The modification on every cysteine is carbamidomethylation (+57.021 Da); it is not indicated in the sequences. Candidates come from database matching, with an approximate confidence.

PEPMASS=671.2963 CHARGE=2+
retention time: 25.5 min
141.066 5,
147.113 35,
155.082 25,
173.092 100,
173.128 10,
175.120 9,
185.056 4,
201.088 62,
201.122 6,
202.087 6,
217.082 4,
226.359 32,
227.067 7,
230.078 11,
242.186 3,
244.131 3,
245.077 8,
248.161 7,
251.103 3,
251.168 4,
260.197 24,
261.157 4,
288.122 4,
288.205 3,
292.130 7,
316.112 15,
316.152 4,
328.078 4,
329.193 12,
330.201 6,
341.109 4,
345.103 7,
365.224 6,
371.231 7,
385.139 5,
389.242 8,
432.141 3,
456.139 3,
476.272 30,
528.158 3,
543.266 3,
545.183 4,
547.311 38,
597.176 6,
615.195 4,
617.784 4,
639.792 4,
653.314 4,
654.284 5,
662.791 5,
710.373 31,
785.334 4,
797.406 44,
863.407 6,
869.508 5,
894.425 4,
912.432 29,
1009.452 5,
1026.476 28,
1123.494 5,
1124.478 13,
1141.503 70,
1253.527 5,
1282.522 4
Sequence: AEDNDSYASEIK, confident, 99%
Mods: none | Calculated monoisotopic mass: 1340.5732 Da | Mass error: +3.6 ppm | Matched intensity: 74% | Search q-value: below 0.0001 | Protein: Microtubule cross-linking factor 2 (MTCL2, O94964) | Residues: 810-821 | Neutral mass: 1340.578 Da
Explained peaks: y1+ = 147.113; a2+ = 173.092; b2+ = 201.088; int. SE = 217.082; int. ED-H2O = 227.067; int. DN = 230.078; y2-H2O+ = 242.186; int. ED = 245.077; int. SY = 251.103; y2+ = 260.197; a3+ = 288.122; b3+ = 316.112; int. DND = 345.103; y3-H2O+ = 371.231; y3+ = 389.242; int. DNDS = 432.141; y4+ = 476.272; b5-NH3+ = 528.158; b5+ = 545.183; y5+ = 547.311; b6-NH3+ = 615.195; y6+ = 710.373; y7+ = 797.406; y8-H2O+ = 894.425; y8+ = 912.432; y9-NH3+ = 1009.452; y9+ = 1026.476; y10-H2O+ = 1123.494; y10-NH3+ = 1124.478; y10+ = 1141.503; y11-NH3+ = 1253.527

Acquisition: The sample comes from Homo sapiens. Pan-14-3-3 antibody immunoprecipitation from 1 mg lysate on protein A/G magnetic beads, on-bead trypsin digestion, C18 desalting; nanoLC C18 50 cm, 68 min gradient, Orbitrap Exploris 480, DDA HCD positive mode. Digested with trypsin. Recorded with HCD fragmentation (instrument: Orbitrap Exploris 480).